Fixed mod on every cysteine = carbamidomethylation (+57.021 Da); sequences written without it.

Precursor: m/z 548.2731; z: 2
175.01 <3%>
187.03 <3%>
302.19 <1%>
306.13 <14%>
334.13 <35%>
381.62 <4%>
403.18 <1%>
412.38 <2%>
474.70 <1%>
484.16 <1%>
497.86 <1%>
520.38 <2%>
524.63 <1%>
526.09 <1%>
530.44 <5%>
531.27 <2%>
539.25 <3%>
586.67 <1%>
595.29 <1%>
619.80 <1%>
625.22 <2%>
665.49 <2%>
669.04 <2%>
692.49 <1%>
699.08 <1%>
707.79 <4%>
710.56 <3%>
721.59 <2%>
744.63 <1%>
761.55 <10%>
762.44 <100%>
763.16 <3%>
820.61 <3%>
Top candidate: FWPFSEFK[Label:13C(6)15N(2)]
Probability correct: 98%
Chemical formula: C51[13C]6H70N8[15N]2O12 | Monoisotopic mass: 1094.5317 Da | Mass error: -0.0 ppm | Measured neutral mass: 1094.532 Da | Order taken from the database: F1-W2, P3-K8
Peak assignments: 762.44 y6, 381.62 y6++, 334.13 b2, 306.13 a2, 539.25 prec-H2O++

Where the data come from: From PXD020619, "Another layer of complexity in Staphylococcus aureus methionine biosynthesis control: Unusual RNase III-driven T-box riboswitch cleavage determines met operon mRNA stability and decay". Species: Staphylococcus aureus subsp. aureus str. Newman. The sample: strain: Newman; material: cells; medium: chemically defined medium without methionine; treatment: methionine addition after methionine deprivation; dose: 10 mM methionine. Digestion protease: trypsin. MS2 resolution: low (0.5 m/z tolerance).